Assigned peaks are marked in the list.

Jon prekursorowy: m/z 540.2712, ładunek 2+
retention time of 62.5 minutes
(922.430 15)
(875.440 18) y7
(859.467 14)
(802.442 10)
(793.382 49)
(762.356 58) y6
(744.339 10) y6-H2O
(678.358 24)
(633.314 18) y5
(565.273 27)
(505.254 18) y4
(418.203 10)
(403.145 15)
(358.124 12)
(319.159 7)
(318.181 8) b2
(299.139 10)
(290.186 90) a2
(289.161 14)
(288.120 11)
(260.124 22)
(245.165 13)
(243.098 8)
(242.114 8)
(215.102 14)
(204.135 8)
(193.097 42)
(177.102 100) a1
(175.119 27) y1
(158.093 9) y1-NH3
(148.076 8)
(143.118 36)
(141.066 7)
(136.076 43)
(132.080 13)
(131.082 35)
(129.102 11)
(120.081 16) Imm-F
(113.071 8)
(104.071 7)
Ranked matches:
1) [Carbamidomethyl]-FLEQGIC[Carbamidomethyl]R	medium, 80%

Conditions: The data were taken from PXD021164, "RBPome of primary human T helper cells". Organism of origin: Homo sapiens. Recorded for this sample: material: CD4+ T helper cells (TH0 culture); treatment: UV crosslinking; extract: oligo-dT RNA interactome capture eluate, RNase treated. The protein sample was treated with trypsin for digestion. The spectra come from Q Exactive HF, and fragmentation was by HCD.